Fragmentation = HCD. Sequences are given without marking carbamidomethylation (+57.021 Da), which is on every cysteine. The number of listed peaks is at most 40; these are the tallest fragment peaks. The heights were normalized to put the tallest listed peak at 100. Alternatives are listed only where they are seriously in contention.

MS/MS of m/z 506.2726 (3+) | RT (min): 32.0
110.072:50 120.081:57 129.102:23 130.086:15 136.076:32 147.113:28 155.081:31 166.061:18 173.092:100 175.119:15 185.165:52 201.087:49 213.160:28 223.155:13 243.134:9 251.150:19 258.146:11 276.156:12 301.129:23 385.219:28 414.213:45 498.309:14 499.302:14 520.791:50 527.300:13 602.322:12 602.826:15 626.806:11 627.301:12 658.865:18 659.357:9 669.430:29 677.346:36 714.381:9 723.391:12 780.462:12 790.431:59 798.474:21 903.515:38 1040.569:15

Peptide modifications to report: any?
No, nothing to report.

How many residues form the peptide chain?
13 residues in total.

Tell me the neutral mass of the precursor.
Neutral mass = 3 × (m/z − 1.00728) = 1515.796 Da.

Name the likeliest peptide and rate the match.
AELYHIISSNLEK
Certainty: near certain, 99%

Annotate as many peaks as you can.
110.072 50 imm(H)
120.081 57 ?
129.102 23 y1-H2O
130.086 15 y1-NH3
136.076 32 imm(Y)
147.113 28 y1
155.081 31 ?
166.061 18 ?
173.092 100 a2
175.119 15 ?
185.165 52 ?
201.087 49 b2
213.160 28 ?
223.155 13 internal HI-CO
243.134 9 internal EL
251.150 19 internal HI
258.146 11 y2-H2O
276.156 12 y2
301.129 23 internal YH
385.219 28 ?
414.213 45 internal LYH
498.309 14 ?
499.302 14 ?
520.791 50 y9++
527.300 13 internal LYHI
602.322 12 y10++
602.826 15 y10++ iso1
626.806 11 ?
627.301 12 ?
658.865 18 y11++
659.357 9 ?
669.430 29 ?
677.346 36 y6
714.381 9 y12-H2O++
723.391 12 y12++
780.462 12 ?
790.431 59 y7
798.474 21 ?
903.515 38 y8
1040.569 15 y9

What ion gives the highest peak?
What appears at m/z 173.092 is a2, namely the first 2 residues (AE), charge 1+, minus CO.